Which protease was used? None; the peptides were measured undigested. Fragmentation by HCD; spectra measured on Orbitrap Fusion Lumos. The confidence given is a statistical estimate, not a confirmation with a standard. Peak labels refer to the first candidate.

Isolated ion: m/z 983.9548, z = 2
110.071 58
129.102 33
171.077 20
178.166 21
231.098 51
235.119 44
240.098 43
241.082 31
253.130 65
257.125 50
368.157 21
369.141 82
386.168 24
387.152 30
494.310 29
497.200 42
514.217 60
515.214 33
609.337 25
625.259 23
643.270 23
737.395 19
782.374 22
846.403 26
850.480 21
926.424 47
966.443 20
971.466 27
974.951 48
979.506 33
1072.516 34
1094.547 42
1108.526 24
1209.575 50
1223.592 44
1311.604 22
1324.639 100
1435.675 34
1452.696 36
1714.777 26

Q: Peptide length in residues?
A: The peptide is 16 residues long.

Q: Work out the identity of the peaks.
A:
1324.639 y11
369.141 b3-18
253.130 y2
110.071 imm. H
231.098 a2
257.125 internal QQ
974.951 precursor-18^2+
926.424 b15^2+
235.119 y2-18
1223.592 y10
1094.547 y9
497.200 b4-18
1452.696 y12
1435.675 y12-17
515.214 b4
241.082 b2-18
387.152 b3
494.310 y4
846.403 y14-17^2+
1714.777 b14
609.337 y5
386.168 internal EQQ
625.259 b5-18
643.270 b5
782.374 y13-17^2+
850.480 y7
368.157 internal EQQ-18
737.395 y6

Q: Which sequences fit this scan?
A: EEQQQTEDELQDKIHP
Estimated confidence: 99%

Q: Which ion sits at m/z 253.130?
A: Peak m/z 253.130 -> y2: the last 2 residues (HP), charge 1+.

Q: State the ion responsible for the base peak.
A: m/z 1324.639 is y11: the last 11 residues (TEDELQDKIHP), charge 1+.

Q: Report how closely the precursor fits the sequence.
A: A theoretical m/z of 983.9531 puts the error at +1.8 ppm.